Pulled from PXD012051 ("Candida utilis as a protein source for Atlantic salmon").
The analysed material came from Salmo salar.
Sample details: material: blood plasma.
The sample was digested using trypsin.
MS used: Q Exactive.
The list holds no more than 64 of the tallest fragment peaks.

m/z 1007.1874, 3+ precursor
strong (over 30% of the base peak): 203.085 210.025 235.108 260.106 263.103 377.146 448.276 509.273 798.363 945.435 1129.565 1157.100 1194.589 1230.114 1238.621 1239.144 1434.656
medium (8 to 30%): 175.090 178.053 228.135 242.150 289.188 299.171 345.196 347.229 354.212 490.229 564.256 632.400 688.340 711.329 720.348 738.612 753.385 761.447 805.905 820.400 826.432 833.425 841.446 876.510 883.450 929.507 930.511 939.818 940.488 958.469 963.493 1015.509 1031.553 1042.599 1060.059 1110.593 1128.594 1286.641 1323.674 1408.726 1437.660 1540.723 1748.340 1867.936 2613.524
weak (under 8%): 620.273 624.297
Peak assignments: none
Potential peptides: unassigned
Neutral mass: 3018.540 Da